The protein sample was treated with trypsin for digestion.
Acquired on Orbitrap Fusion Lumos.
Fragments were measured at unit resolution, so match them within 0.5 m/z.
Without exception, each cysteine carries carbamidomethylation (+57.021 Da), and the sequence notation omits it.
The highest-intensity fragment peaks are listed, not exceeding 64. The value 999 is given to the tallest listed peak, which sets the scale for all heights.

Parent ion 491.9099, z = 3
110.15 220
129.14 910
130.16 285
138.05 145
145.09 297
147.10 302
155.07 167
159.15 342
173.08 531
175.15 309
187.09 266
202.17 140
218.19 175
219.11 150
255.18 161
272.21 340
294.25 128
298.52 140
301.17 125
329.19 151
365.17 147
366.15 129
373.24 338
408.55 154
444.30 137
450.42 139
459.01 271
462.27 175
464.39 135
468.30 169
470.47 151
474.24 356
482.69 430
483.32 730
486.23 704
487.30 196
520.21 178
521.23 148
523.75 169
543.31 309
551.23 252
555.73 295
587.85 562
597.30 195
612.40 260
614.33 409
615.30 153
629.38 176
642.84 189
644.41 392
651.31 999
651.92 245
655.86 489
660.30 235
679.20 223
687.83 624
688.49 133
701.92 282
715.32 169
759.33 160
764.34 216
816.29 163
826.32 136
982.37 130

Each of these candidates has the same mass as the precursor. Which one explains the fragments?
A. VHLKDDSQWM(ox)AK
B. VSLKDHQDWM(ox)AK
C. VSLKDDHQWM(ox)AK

C fits best.

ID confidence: 99%
Matched peaks: 147.10 y1 | 218.19 y2 | 365.17 y3 | 551.23 y4 | 679.20 y5 | 816.29 y6 | 408.55 y6²⁺ | 523.75 y8²⁺ | 587.85 y9²⁺ | 644.41 y10²⁺ | 687.83 y11²⁺ | 187.09 b2 | 543.31 b5 | 462.27 b8²⁺ | 555.73 b9²⁺ | 129.14 y1-H2O | 272.21 a3 or b5²⁺ | 486.23 precursor-H2O³⁺ | 110.15 imm(H) | 159.15 imm(W)